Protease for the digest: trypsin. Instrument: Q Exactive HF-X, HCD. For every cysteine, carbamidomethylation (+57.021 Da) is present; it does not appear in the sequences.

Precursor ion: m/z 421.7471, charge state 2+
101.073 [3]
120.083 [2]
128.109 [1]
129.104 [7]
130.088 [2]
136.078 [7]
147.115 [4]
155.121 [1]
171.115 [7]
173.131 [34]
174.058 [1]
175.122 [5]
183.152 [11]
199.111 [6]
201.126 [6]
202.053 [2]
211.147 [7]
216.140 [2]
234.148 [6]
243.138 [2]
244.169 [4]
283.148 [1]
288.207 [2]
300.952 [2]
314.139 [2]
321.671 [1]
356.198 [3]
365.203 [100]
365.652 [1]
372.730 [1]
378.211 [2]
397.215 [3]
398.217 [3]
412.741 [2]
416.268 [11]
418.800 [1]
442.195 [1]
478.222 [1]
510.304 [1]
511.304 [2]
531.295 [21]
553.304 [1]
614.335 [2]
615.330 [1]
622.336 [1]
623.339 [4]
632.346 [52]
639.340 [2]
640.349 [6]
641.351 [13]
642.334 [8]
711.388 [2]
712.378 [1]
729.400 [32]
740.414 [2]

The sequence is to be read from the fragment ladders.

Precursor at m/z 421.7471 and 2+, hence neutral mass 841.480 Da.

y ions read from the C-terminal end; the starting point is water plus a proton (19.018):
y1 175.122: +156.104 = R
y2 288.207: +113.085 = L/I
y3 416.268: +128.061 = Q
y4 531.295: +115.027 = D
y5 632.346: +101.051 = T
y6 729.400: +97.054 = P
Last y ion to whole peptide (MH+): 113.09 = L/I

The peptide that matches is LPTDQIR, with a calculated mass of 841.466 Da. The steps do not tell L from I, so the letters chosen there are not shown by the ladders.

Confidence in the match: 99%
Identified fragments: 365.203 y6++, 632.346 y5, 729.400 y6, 531.295 y4, 416.268 y3, 183.152 a2, 171.115 internal-PT-CO, 211.147 b2, 199.111 internal-PT, 175.122 y1, 356.198 y6-H2O++, 101.073 immonium Q, 412.741 precursor-H2O++, 711.388 y6-H2O, 288.207 y2, 314.139 internal-PTD, 614.335 y5-H2O, 712.378 y6-NH3